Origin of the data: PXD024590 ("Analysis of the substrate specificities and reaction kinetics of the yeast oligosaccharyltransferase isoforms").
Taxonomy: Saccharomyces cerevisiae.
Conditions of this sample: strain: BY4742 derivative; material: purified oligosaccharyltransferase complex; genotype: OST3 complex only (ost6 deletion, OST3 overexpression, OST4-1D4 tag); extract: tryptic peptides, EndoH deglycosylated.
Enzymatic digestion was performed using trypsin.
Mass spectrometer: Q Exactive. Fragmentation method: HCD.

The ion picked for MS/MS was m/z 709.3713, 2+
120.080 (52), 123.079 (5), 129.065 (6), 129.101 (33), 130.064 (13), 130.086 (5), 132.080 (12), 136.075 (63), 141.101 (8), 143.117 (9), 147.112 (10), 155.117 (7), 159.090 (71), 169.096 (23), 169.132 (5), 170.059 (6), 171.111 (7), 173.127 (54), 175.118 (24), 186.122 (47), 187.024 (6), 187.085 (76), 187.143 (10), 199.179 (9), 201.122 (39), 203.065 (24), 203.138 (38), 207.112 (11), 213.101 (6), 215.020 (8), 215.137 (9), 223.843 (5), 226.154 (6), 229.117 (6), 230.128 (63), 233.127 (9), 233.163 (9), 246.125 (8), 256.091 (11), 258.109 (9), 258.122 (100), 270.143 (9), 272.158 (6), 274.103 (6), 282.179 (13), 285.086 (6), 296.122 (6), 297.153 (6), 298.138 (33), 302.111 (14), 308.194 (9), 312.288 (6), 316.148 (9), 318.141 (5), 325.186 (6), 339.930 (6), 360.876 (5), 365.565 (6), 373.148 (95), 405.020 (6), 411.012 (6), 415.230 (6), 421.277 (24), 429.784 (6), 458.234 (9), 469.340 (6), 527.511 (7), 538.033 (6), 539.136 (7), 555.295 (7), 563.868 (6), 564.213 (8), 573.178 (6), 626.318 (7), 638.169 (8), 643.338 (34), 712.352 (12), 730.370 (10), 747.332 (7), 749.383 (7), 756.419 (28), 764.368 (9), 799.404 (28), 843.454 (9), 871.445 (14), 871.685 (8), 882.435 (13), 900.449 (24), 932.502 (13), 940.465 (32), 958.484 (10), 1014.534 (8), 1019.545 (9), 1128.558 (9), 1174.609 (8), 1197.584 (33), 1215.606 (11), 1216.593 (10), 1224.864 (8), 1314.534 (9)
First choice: AWDIK[Carbamidomethyl]QTLDSLA, 75%; or something unlisted, 25%
Annotated peaks: 203.138 is y2 +LA | 932.502 is y8 | 258.122 is b2 +AW | 373.148 is b3 +D | 799.404 is b6 +IK[Carbamidomethyl]Q | 900.449 is b7 +T | 1128.558 is b9 +LD | 272.158 is y3-H2O | 458.234 is y8-NH3 2+ | 882.435 is b7-H2O | 1197.584 is b10-H2O | 230.128 is a2 | 298.138 is int LDS-H2O | 316.148 is int LDS | 415.230 is int K[Carbamidomethyl]QT | 159.090 is W immonium